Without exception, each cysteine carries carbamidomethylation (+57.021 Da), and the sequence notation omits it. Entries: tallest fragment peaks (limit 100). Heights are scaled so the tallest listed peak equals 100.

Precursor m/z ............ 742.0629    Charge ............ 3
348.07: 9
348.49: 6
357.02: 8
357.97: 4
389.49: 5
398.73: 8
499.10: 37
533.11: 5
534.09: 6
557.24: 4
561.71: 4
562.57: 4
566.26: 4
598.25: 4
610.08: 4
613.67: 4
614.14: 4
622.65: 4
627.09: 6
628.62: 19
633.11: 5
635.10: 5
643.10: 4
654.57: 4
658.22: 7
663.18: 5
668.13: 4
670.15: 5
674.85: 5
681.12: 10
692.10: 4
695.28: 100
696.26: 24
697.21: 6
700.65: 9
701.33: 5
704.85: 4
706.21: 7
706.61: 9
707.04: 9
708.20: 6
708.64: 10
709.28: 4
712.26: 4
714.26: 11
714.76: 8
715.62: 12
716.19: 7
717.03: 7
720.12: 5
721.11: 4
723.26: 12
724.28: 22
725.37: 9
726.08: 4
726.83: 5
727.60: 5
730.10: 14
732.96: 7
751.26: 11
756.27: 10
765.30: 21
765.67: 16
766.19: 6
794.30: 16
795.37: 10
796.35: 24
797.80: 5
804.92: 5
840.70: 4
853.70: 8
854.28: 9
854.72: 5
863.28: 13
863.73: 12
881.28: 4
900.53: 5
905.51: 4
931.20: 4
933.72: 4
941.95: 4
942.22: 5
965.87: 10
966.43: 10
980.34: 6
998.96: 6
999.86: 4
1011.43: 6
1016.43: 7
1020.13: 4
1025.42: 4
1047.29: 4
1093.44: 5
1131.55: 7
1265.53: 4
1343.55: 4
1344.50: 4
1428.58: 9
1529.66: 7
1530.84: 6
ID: FKLEYIWLDGYTPVPNLR (confidence 99%)
Modified residues: none; Chemical formula: C108H158N24O27; Mass error: -2.7 ppm; Share of listed intensity explained: 44%; Backbone bonds with an ion: 12 of 17; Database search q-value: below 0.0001; Measured neutral mass: 2223.167 Da
Fragment annotation:
695.28: y6
499.10: y4
796.35: y7
696.26: y6 iso1
765.30: b12²⁺
794.30: b6
863.28: b14²⁺
715.62: y12²⁺
965.87: y16-H2O²⁺
756.27: b12-H2O²⁺
681.12: b5
795.37: b6 iso1
348.07: y6²⁺
1428.58: b11
853.70: y14²⁺
714.76: b11²⁺
1529.66: b12
1131.55: y10
1016.43: y9
980.34: b7
1530.84: b12 iso1
1093.44: b8
598.25: y5
566.26: y10²⁺
1025.42: b17²⁺
1265.53: b10

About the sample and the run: This sample is of Rhizobium cf. leguminosarum origin. Recorded for this sample: material: whole cell lysate; treatment: sulfoquinovose. Protease: trypsin. The peptide ions were fragmented by CID; the mass spectrometer was LTQ Orbitrap Elite. Fragments were measured at unit resolution, so match them within 0.5 m/z.